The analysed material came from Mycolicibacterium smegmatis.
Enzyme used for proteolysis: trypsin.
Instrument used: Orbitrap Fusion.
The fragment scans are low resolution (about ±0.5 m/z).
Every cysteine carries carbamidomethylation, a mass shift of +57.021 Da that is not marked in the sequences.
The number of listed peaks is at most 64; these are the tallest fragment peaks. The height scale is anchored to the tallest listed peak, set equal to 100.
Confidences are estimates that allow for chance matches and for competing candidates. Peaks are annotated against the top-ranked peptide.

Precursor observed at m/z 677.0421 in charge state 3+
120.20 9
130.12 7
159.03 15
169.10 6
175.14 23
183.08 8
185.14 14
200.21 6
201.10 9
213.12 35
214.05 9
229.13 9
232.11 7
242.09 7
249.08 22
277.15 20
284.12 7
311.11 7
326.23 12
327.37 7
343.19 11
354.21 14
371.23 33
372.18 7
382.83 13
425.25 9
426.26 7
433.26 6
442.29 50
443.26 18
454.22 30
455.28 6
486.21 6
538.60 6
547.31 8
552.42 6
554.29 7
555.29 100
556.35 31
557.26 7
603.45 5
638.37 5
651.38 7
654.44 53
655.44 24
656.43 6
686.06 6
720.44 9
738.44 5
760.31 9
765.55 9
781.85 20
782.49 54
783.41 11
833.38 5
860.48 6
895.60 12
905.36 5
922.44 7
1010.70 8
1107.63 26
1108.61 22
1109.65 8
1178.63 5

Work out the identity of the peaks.
y1 +R = 175.14 | y3 +PV = 371.23 | y4 +A = 442.29 | y5 +L = 555.29 | y6 +V = 654.44 | y7 +Q = 782.49 | y8 +L = 895.60 | y9 +D = 1010.70 | y10 +P = 1107.63 | y10++ = 554.29 | y11 +A = 1178.63 | b2 +FE = 277.15 | b4 +VG = 433.26 | b6 +FA = 651.38 | b6++ = 326.23 | b7 +S = 738.44 | b9 +LA = 922.44 | y3-NH3 = 354.21 | y4-NH3 = 425.25 | y7-NH3 = 765.55 | b7-H2O = 720.44 | b8-H2O = 833.38 | a2 = 249.08 | y3 M+1 = 372.18 | y4 M+1 = 443.26 | y5 M+1 = 556.35 | y6 M+1 = 655.44 | y7 M+1 = 783.41 | y10 M+1 = 1108.61

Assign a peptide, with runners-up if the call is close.
FEVGFASLAPDLQVLAPVR
Probability correct: 99%

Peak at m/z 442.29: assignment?
The ion at m/z 442.29 is y4, corresponding to the last 4 residues (APVR), charge 1+.